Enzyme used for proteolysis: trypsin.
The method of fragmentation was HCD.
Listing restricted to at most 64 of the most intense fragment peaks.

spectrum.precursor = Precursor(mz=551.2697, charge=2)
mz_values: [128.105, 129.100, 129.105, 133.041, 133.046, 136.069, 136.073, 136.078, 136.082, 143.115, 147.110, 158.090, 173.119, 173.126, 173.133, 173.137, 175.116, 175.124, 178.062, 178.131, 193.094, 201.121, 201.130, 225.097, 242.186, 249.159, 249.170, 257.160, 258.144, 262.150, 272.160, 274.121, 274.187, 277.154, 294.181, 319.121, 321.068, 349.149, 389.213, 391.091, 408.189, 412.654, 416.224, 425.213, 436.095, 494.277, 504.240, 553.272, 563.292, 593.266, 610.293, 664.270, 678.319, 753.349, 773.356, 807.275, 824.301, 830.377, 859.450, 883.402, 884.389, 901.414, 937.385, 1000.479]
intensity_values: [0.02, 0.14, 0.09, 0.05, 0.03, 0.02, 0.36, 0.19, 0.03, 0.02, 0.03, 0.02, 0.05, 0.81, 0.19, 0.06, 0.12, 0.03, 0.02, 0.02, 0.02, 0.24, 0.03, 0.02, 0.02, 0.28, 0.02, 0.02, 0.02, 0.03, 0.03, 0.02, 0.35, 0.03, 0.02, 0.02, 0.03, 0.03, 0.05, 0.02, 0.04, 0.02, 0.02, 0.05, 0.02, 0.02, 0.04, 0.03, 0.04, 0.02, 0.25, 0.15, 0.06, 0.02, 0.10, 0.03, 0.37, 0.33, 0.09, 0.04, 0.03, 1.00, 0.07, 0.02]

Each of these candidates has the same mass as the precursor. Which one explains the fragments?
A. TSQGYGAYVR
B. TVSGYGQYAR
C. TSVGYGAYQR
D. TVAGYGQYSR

Selected: D, TVAGYGQYSR. Matched b and y ions per candidate: 3 for A, 4 for B, 2 for C and 11 for D.

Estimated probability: 0.99
Labelled peaks: 175.12 [y1], 262.15 [y2], 425.21 [y3], 553.27 [y4], 610.29 [y5], 773.36 [y6], 830.38 [y7], 901.41 [y8], 1000.48 [y9], 201.12 [b2], 272.16 [b3], 158.09 [y1-17], 408.19 [y3-17], 593.27 [y5-17], 883.40 [y8-18], 884.39 [y8-17], 173.13 [a2], 349.15 [YGQ internal], 136.07 [imm. Y]